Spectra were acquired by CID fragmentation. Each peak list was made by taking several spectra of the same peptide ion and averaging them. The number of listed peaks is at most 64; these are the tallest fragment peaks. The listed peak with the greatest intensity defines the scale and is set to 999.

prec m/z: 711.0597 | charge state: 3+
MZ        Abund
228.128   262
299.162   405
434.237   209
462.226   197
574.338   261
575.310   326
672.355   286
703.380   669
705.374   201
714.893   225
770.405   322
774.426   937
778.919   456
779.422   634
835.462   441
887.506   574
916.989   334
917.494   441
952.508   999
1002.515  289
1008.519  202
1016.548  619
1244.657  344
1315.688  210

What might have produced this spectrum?
VQAYIQLADLELAEADIKK
Est. probability: 99%

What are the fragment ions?
228.128: b2 | 299.162: b3 | 434.237: a4 | 462.226: b4 | 574.338: y5 | 575.310: b5 | 703.380: b6 | 705.374: precursor-NH3³⁺ | 714.893: y13²⁺ | 770.405: y14-NH3²⁺ | 774.426: y7 | 778.919: y14²⁺ | 779.422: y14²⁺+i | 835.462: y15²⁺ | 916.989: y16²⁺ | 917.494: y16²⁺+i | 952.508: y17²⁺ | 1002.515: b9 | 1016.548: y9 | 1244.657: b11 | 1315.688: y12

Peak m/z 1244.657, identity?
The ion b11 accounts for m/z 1244.657: the first 11 residues (VQAYIQLADLE), charge 1+.

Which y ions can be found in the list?
y5, y7, y9, y12, y13, y14, y15, y16 and y17.

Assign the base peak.
m/z: 952.508 | Ion: y17²⁺ | Description: the last 17 residues (AYIQLADLELAEADIKK), charge 2+

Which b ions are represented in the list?
b2, b3, b4, b5, b6, b9 and b11.